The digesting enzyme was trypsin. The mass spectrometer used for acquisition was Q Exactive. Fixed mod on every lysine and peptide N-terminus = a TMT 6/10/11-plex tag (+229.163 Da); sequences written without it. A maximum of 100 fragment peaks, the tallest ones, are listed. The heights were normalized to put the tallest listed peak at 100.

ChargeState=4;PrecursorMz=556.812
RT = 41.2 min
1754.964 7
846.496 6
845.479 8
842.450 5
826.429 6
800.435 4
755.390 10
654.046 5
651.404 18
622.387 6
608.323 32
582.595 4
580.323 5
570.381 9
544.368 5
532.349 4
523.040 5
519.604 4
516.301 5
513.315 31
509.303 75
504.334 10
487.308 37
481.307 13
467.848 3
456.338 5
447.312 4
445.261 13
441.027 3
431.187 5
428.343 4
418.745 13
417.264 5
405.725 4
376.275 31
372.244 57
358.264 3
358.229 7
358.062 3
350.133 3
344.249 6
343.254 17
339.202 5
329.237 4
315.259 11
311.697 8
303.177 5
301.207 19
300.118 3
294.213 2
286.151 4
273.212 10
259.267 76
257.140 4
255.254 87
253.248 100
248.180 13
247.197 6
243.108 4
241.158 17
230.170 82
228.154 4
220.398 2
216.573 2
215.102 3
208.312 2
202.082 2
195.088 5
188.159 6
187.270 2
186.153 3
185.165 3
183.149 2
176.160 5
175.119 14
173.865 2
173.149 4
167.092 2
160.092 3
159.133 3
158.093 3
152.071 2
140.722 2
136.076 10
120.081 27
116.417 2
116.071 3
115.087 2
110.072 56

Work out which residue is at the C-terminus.
Residue: lysine (K).

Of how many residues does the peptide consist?
The peptide is 16 residues long.

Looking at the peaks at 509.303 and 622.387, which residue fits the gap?
The observed gap, 113.084, agrees with the residue mass of leucine or isoleucine (L/I), 113.084.

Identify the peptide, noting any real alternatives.
AAHLVDTTNQVGHFQK [0.99]

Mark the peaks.
immonium H	110.072
immonium F	120.081
whole tag	230.170
a1	273.212
b1	301.207
b4++	311.697
a2	344.249
y1-H2O	358.264
b2	372.244
y1	376.275
b6++	418.745
a3	481.307
y2-NH3	487.308
y2	504.334
b3	509.303
b4	622.387
y3	651.404
y5	845.479

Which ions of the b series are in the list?
b1, b2, b3, b4 and b6.